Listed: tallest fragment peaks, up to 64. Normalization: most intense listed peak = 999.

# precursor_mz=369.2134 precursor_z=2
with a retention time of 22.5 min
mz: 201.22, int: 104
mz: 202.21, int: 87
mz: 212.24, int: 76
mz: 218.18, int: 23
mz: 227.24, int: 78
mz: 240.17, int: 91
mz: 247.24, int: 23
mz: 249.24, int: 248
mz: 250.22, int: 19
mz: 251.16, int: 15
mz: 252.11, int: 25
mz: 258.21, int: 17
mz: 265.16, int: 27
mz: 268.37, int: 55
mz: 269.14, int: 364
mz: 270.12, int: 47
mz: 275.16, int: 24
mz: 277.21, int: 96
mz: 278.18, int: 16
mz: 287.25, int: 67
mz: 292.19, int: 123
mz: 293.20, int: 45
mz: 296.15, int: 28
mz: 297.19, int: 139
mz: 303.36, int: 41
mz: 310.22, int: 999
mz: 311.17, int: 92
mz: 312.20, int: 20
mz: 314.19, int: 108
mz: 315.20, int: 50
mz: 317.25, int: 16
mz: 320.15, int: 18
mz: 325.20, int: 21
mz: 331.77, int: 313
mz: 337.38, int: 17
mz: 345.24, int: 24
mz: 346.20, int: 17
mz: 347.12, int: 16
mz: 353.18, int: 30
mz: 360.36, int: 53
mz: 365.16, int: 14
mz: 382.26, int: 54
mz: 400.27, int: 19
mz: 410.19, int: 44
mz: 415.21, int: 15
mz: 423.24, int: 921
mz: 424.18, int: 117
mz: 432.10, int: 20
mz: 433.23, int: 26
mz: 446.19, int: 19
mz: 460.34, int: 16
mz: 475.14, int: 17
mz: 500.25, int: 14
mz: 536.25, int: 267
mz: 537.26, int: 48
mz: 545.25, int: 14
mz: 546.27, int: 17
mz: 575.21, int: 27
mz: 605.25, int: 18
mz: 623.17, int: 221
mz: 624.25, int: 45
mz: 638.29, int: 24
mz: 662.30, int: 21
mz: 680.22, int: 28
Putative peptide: GGSIIYK
Certainty: firm
Theoretical neutral mass: 736.4119 Da | Precursor mass error: +0.4 ppm | Matched intensity: 64% | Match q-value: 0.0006 | Precursor neutral mass: 736.412 Da | Order not shown by the fragments: Y6-K7
Labelled peaks:
mz,ion
269.14,y4++
292.19,y2-H2O+
297.19,b4-H2O+
310.22,y2+
331.77,y6-H2O++
410.19,b5-H2O+
423.24,y3+
424.18,y3+ isotope
536.25,y4+
537.26,y4+ isotope
623.17,y5+
624.25,y5+ isotope
662.30,y6-H2O+

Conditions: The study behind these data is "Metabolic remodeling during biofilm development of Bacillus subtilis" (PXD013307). Organism(s): Bacillus subtilis subsp. subtilis NCIB 3610 = ATCC 6051 = DSM 10. Sample conditions: strain: NCIB 3610; material: pellicle biofilm cells; time: 32 h. Peptides were generated by digestion with trypsin. Method used for fragmentation: HCD. Fragment tolerance: 0.5 m/z.